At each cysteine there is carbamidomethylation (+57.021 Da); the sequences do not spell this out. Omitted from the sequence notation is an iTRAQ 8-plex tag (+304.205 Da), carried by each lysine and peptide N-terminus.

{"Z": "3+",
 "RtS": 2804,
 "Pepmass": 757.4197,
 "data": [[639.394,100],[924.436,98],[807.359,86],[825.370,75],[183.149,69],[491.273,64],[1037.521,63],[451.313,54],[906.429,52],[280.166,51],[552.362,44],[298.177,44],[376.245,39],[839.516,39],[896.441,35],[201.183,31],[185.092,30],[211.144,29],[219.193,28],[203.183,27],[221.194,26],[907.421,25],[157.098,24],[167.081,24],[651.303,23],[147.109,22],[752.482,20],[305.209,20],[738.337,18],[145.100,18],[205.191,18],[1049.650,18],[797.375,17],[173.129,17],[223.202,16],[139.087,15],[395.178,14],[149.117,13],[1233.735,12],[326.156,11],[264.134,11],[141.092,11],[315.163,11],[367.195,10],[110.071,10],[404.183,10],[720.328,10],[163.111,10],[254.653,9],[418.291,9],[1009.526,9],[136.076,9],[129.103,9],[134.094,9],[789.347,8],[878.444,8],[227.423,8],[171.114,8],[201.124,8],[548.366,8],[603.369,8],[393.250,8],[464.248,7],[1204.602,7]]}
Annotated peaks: y1 at 451.313, y2 at 552.362, y3 at 639.394, y4 at 752.482, y5 at 839.516, y7 at 1049.650, y9 at 1233.735, b1 at 376.245, b2 at 491.273, b3 at 651.303, b4 at 738.337, b5 at 825.370, b6 at 924.436, b7 at 1037.521, b4-18 at 720.328, b5-18 at 807.359, b6-18 at 906.429, a5 at 797.375, a6 at 896.441, a7 at 1009.526, PS-28 internal at 157.098, PS-18 internal at 167.081, LS-28 internal at 173.129, LP-28 internal at 183.149, PS internal at 185.092, LS internal at 201.124, LP internal at 211.144, LPS-18 internal at 280.166, LPS internal at 298.177, tag ion at 305.209
Call: ADCSSVLPSPLSISTK
Estimated confidence: 99%
Monoisotopic mass: 2269.2449 Da
Precursor mass error: -3.4 ppm
Share of listed intensity explained: 73%
Bonds covered: 13 of 15
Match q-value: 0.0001
Residues whose order the peaks leave open: P8-S9, P10-L11

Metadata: Sample origin: Capra hircus. Conditions of this sample: strain: Anhui white goat; material: ovary; itraq mix: prepubertal and pubertal ovaries. Enzyme: trypsin. For these measurements the instrument was Q Exactive HF.